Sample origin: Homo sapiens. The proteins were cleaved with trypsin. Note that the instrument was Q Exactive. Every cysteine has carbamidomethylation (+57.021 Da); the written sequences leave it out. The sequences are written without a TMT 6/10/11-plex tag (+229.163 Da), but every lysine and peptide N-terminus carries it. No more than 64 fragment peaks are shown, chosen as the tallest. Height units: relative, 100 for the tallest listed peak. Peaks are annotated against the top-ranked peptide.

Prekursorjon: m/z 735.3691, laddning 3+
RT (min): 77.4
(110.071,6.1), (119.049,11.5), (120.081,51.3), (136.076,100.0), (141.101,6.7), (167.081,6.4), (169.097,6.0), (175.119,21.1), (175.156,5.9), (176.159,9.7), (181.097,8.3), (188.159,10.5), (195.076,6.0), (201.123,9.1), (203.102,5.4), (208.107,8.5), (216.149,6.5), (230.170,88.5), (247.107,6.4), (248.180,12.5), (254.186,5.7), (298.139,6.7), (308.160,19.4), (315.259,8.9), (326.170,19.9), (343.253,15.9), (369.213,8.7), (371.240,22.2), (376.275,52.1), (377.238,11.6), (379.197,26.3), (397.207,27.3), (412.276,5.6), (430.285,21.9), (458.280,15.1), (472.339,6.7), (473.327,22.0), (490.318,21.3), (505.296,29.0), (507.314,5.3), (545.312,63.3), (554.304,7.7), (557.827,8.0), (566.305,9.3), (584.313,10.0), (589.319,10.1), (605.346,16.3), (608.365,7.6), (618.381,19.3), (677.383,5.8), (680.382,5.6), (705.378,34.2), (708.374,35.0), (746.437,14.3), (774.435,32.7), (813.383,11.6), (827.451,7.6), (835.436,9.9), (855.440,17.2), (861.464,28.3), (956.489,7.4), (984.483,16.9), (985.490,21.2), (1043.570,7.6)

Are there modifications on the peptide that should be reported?
The answer is yes: phosphorylation on S7.

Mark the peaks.
120.081: immonium F, 230.170: tag ion, 376.275: y1, 377.238: b1, 490.318: y2, 505.296: b2, 605.346: y3, 618.381: b3, 746.437: b4, 835.436: y5, 861.464: b5, 1043.570: b7-98

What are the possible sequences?
FQIQDIS[Phospho]VETEDNK
Match confidence: probable

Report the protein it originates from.
Spectrin beta chain, non-erythrocytic 1 (SPTBN1, Q01082), residues 157 to 170; it is shared, with other genes numbering 1.

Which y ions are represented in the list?
y1, y2, y3 and y5.

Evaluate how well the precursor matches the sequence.
With a calculated m/z of 735.3678, the error comes to +1.8 ppm.